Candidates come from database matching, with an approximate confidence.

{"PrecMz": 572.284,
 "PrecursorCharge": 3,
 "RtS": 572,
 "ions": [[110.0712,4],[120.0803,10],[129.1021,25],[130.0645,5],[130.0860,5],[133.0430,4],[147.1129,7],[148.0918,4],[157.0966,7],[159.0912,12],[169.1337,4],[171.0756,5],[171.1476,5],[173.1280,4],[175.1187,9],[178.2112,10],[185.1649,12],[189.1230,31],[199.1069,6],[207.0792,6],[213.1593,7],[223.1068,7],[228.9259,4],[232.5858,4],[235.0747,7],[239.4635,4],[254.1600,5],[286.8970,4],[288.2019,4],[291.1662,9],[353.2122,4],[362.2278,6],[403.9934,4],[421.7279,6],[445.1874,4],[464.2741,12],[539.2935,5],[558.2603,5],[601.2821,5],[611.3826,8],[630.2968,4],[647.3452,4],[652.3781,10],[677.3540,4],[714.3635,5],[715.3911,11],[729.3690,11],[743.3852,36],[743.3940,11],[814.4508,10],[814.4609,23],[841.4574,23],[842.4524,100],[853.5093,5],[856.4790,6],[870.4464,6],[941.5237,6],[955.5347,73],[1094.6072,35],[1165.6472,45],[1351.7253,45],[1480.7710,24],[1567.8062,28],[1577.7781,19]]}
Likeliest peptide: M(ox)SEWAPRPPPEFVR - 98%
Formula: C78H115N21O21S; Residues whose order the peaks leave open: P6-R7, P10-V13
Labelled peaks: imm(F) 120.0803, imm(W) 159.0912, b2-CH4SO 171.0756, y1 175.1187, a2 207.0792, b2 235.0747, y9-NH3++ 539.2935, y5 647.3452, y7 841.4574, y9 1094.6072, y10 1165.6472, y11 1351.7253, y12 1480.7710, y13 1567.8062

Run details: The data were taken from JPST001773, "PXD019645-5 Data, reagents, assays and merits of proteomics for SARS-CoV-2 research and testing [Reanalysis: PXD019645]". Proteins were cut into peptides with trypsin. Acquisition instrument: Orbitrap Fusion Lumos.